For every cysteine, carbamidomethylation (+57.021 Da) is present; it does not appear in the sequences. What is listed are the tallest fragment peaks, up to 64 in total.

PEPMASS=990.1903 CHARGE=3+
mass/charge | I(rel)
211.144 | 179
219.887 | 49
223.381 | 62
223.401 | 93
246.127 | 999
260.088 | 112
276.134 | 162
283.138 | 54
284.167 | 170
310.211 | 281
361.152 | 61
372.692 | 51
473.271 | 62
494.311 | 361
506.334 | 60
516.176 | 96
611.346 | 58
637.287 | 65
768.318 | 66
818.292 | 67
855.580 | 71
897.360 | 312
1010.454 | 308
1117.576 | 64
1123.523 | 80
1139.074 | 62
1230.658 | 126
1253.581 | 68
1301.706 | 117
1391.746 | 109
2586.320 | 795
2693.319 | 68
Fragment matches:
  637.287 y6
  768.318 y7 +M
  897.360 y8 +E
  1010.454 y9 +L
  1123.523 y10 +I
  1139.074 y22++
  2586.320 y25 +PLV
  1391.746 y27++ +PV
  1301.706 b26-H2O++
  283.138 int AGGP
  310.211 int VPL
  506.334 int PVPLV
Match: SVPVPLVIAGGPKATTDLEILEMCAGAMK (probable)
Modifications: only the fixed ones | Calculated monoisotopic mass: 2967.5483 Da | Explained intensity: 44% | Cleavages seen: 8 of 28 | Observed mass: 2967.549 Da

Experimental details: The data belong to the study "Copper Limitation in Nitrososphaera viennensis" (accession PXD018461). The sample was prepared from Nitrososphaera viennensis EN76. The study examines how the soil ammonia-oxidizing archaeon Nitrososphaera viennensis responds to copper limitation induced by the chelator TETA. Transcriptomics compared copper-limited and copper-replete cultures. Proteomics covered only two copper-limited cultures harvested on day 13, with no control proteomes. Sample conditions: strain: EN76; material: cells; treatment: copper limitation (TETA chelator); time: 13 days; extract: TRIzol protein extract. Digestion was done with trypsin. Measured on Q Exactive Plus. These are deconvoluted peaks, so an ion of higher charge, the precursor included, can appear at its 1+ m/z.